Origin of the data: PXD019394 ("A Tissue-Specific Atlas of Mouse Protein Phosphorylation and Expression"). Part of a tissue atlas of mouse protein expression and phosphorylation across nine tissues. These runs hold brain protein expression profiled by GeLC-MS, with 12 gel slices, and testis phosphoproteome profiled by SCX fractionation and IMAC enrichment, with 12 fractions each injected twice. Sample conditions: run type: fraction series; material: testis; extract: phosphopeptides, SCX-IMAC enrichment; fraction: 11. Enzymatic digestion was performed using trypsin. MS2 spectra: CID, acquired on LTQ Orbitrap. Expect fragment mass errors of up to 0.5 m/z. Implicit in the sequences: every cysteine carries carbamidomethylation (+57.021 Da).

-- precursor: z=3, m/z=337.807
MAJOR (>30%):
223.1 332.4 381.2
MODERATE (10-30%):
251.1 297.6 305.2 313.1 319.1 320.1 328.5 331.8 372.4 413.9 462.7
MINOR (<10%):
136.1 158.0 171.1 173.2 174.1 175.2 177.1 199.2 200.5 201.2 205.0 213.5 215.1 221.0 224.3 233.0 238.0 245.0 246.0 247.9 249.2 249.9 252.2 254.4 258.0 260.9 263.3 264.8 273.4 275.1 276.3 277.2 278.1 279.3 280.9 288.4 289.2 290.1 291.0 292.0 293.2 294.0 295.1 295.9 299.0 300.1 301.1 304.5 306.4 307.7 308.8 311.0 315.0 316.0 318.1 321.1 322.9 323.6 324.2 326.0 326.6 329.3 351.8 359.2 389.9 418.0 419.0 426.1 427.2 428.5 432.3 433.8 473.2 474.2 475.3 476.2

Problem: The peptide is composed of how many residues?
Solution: Number of residues: 8.

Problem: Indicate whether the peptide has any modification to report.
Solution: Reportable modification: yes; phosphorylation on S3.

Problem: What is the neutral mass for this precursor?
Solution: 1010.399 Da, found by subtracting 1.00728 from the m/z and multiplying the difference by 3.

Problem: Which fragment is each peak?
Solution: 175.2 = y1 +R; 426.1 = y3 +HN; 297.6 = y5^2+ +PA; 381.2 = y6^2+ +S(+79.97); 462.7 = y7^2+ +Y; 251.1 = b2 +SY; 413.9 = y7-H3PO4^2+; 313.1 = b6-H3PO4^2+; 223.1 = a2; 305.2 = precursor-H3PO4^3+; 427.2 = y3 isotope

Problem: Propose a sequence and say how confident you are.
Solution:
1. SYS(+79.97)PAHNR, 99%

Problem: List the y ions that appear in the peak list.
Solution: y1, y3, y5, y6 and y7.